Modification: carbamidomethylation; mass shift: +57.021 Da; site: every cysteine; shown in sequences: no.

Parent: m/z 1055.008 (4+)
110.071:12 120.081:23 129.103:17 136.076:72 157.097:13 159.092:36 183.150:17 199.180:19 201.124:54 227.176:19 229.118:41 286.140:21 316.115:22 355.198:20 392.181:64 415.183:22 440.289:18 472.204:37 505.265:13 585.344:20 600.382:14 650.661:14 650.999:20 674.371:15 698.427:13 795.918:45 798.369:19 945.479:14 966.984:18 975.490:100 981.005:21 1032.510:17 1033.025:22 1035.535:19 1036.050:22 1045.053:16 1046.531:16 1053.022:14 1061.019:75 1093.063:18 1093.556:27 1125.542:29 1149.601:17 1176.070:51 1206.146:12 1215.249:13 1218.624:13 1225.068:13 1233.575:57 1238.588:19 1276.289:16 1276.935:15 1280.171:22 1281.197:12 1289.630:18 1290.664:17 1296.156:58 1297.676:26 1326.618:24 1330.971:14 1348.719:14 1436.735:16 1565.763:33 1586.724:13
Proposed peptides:
1) DLYLASVFHATAFEWDTEGNPFDQDIYGREELRSPK [0.90]
Modifications: none
Bond coverage: 15 of 35
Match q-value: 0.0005
Source protein: Serpin H1 (Serpinh1, P19324)
Protein positions: 344-379
Protein's organism: Mus musculus
Assignments: imm. H = 110.071, imm. F = 120.081, y1-H2O+ = 129.103, imm. Y = 136.076, y3-H2O++ = 157.097, imm. W = 159.092, a2+ = 201.124, b2+ = 229.118, b3+ = 392.181, DQDI internal = 472.204, b4+ = 505.265, y5+ = 600.382, y16+++ = 650.661, y16+++ isotope = 650.999, y11++ = 674.371, y13++ = 795.918, y16-NH3++ = 966.984, y16++ = 975.490, y17++ = 1032.510, b9+ = 1046.531, y18++ = 1061.019, y19++ = 1125.542, y20++ = 1176.070, b11+ = 1218.624, y21-NH3++ = 1225.068, y21++ = 1233.575, y22++ = 1326.618, b14+ = 1565.763

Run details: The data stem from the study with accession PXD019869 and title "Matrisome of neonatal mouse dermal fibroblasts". Material from Mus musculus was analysed. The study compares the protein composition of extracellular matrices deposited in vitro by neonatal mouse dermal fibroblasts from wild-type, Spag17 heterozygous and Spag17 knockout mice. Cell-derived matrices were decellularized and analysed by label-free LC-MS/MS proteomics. Conditions of this sample: material: extracellular matrix deposited by neonatal dermal fibroblasts; genotype: wild type; extract: decellularized matrix, urea solubilized, deglycosylated, Lys-C/trypsin digest. Protease used: trypsin. Spectra were acquired on LTQ Orbitrap Velos.